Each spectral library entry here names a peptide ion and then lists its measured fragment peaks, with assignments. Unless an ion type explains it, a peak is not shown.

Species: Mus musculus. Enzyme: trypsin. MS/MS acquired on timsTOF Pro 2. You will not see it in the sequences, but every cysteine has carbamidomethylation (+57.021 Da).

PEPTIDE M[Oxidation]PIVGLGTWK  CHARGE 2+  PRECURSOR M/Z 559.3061
245.10 39 b2
294.18 25 b3-CH4SO
316.16 42 y2-NH3
333.19 28 y2
358.17 37 b3
429.25 25 a4
457.25 37 b4
491.26 34 y4
527.31 81 precursor-CH4SO++
604.35 69 y5
620.37 30 b7-CH4SO
661.36 82 y6
742.42 23 y7-H2O
760.43 100 y7
970.57 38 y9
Confidence: strong
Alternative assignments: M[Oxidation]PLVGLGTWK (very weak)

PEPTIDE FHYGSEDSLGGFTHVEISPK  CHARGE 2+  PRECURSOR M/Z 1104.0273
285.13 49 b2
331.20 62 y3
444.28 46 y4
448.19 35 b3
505.21 39 b4
547.24 21 b10++
573.32 68 y5
592.25 32 b5
809.45 23 y7
836.31 40 b7
910.50 39 y8
961.97 56 y18++
982.43 32 b18++
1018.43 35 b9-H2O
1030.49 53 y19++
1030.97 27 b19++
1036.43 50 b9
1095.01 41 precursor-H2O++
1095.51 100 precursor-NH3++
1171.62 58 y11
1371.73 55 y13
Confidence: very strong